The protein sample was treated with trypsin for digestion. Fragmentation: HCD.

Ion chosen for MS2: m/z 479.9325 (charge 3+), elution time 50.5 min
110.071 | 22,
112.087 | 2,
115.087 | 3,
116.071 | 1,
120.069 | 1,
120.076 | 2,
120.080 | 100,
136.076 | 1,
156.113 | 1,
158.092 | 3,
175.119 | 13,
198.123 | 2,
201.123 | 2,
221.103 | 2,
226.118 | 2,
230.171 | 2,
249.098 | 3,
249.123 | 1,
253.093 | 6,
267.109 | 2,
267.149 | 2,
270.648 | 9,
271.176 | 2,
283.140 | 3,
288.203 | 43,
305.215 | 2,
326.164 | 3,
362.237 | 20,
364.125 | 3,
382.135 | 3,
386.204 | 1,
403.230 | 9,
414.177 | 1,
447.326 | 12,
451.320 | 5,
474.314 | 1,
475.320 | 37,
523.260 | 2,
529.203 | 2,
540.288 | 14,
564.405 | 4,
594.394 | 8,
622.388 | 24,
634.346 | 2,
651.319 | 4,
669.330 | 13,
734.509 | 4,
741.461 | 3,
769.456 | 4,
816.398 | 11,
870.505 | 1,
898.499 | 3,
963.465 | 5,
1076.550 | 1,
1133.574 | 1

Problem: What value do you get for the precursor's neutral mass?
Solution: 1436.776 Da. Working: subtract the proton mass 1.00728 from the m/z, then multiply by 3.

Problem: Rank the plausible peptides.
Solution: [+304.2071]-GLFFEHDLR
Posterior probability: 0.99
Lower-ranked matches: none in contention

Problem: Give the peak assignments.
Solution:
110.071,immonium H
112.087,immonium R-NH3
120.080,immonium F
158.092,y(1)-NH3
175.119,y(1)
249.098,int(EH-H2O)
253.093,int(HD)
267.109,int(EH)
270.648,y(4) 2+
271.176,y(2)-NH3
288.203,y(2)
305.215,tag ion
326.164,y(5)-H2O 2+
362.237,b(1)
364.125,int(EHD-H2O)
382.135,int(EHD)
386.204,y(3)-NH3
403.230,y(3)
414.177,int(FEH)
447.326,a(2)
475.320,b(2)
523.260,y(4)-NH3
529.203,int(FEHD)
540.288,y(4)
594.394,a(3)
622.388,b(3)
651.319,y(5)-H2O
669.330,y(5)
741.461,a(4)
769.456,b(4)
816.398,y(6)
870.505,a(5)
898.499,b(5)
963.465,y(7)
1076.550,y(8)

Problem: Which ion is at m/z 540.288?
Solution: What appears at m/z 540.288 is y(4), namely the last 4 residues (HDLR), charge 1+.

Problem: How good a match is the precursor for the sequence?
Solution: The mass error is +1.4 ppm, as the calculated m/z is 479.9318.